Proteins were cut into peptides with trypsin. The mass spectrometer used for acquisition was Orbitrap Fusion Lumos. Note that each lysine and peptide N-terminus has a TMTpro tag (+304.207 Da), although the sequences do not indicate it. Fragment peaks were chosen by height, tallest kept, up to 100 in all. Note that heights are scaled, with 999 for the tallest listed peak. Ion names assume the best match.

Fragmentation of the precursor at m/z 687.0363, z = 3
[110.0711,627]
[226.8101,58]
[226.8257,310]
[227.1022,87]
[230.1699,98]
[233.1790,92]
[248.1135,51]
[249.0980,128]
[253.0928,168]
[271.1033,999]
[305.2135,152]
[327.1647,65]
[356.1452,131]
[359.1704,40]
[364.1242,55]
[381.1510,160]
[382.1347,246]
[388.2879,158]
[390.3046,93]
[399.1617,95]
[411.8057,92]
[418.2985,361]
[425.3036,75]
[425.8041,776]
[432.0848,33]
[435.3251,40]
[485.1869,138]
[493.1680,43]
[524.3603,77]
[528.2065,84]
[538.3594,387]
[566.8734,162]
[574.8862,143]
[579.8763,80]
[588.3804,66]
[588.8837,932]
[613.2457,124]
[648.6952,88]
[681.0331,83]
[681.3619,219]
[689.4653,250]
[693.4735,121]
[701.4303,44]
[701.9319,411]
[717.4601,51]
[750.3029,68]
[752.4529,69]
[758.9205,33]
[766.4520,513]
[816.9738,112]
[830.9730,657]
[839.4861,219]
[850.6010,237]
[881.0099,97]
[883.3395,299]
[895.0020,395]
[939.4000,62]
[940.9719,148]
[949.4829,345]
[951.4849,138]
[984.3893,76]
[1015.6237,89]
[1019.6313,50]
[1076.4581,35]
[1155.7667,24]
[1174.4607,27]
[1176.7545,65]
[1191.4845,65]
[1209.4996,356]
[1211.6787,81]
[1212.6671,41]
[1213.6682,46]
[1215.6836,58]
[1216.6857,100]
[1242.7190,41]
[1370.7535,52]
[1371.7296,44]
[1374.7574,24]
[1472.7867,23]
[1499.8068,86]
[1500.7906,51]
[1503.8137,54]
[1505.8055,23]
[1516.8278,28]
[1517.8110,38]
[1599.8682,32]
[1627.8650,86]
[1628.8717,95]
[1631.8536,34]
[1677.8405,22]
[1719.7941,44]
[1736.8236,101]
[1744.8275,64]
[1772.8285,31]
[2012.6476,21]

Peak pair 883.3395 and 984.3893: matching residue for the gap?
The spacing comes out at 101.0498. That corresponds to threonine (T), residue mass 101.0477.

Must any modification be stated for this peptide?
No.

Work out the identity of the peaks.
H immonium (110.0711), int. PE (227.1022), y2-H2O (253.0928), y2 (271.1033), cleaved tag (305.2135), int. PQT (327.1647), int. PEE (356.1452), y3-H2O (381.1510), y3-NH3 (382.1347), a1 (390.3046), y3 (399.1617), b1 (418.2985), b2++ (425.8041), int. PEEE (485.1869), y4 (528.2065), b4++ (538.3594), b5-H2O++ (579.8763), b5++ (588.8837), int. PEEEQ (613.2457), prec-H2O+++ (681.0331), prec-NH3+++ (681.3619), b7++ (701.9319), int. PEEEQH (750.3029), b8++ (766.4520), b9++ (830.9730), b2 (850.6010), y7 (883.3395), b10++ (895.0020), y8 (984.3893), b5 (1176.7545), y10-H2O (1191.4845), y10 (1209.4996)

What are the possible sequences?
LKPQTPEEEQHD 0.99

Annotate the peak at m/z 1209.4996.
m/z 1209.4996 is due to y10, that is, the last 10 residues (PQTPEEEQHD), charge 1+.